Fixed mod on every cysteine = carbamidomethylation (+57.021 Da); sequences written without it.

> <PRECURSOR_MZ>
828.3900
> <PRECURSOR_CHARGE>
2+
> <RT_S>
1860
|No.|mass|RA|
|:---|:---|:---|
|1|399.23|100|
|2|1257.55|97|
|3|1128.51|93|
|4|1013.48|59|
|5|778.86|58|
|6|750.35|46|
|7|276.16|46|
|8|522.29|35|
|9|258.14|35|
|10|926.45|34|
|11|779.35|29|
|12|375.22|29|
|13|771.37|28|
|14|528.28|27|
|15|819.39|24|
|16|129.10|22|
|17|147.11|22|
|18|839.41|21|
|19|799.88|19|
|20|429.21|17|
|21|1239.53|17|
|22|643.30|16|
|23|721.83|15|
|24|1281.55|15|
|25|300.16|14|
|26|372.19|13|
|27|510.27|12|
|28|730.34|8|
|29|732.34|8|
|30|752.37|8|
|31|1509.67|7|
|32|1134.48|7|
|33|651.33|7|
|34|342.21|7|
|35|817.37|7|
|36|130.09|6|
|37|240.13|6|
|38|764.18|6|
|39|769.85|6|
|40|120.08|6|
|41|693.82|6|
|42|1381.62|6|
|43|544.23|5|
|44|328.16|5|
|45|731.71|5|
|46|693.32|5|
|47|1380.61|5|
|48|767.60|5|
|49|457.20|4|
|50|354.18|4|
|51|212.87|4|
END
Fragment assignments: 147.11 y1 +K | 276.16 y2 +E | 375.22 y3 +V | 522.29 y4 +F | 651.33 y5 +E | 752.37 y6 +T | 839.41 y7 +S | 926.45 y8 +S | 1013.48 y9 +S | 1128.51 y10 +D | 1257.55 y11 +E | 750.35 y12^2+ +K[GG] | 778.86 y13^2+ +G | 399.23 b3 +VGK[GG] | 528.28 b4 +E | 643.30 b5 +D | 730.34 b6 +S | 817.37 b7 +S | 1134.48 b10 +STE | 1281.55 b11 +F | 1380.61 b12 +V | 1509.67 b13 +E | 130.09 y1-17 | 258.14 y2-18 | 1239.53 y11-18 | 769.85 y13-18^2+ | 510.27 b4-18 | 129.10 a2 | 819.39 parent-18^2+ | 300.16 int GK[GG] | 354.18 int K[GG]E-18 | 372.19 int K[GG]E | 429.21 int GK[GG]E | 544.23 int GK[GG]ED | 120.08 immonium F | 1381.62 b12 isotope
Proposed peptides:
1) VGK[GG]EDSSSTEFVEK | firm
Theoretical neutral mass: 1654.7686 Da | Error: -1.9 ppm | Share of listed intensity explained: 86% | Backbone bonds with an ion: 13 of 13 | Protein's organism: Mus musculus | Measured neutral mass: 1654.765 Da | Order taken from the database: none

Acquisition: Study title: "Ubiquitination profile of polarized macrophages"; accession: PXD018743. The sample was sourced from Mus musculus. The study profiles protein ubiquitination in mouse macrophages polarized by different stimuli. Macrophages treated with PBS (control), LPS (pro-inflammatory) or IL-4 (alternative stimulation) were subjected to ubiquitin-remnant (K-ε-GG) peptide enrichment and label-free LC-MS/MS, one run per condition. Experimental condition: material: macrophages; treatment: vehicle (PBS); extract: K-ε-GG ubiquitin remnant peptide enrichment. Cleaved with trypsin. Instrument used: Q Exactive. Fragmentation used: HCD.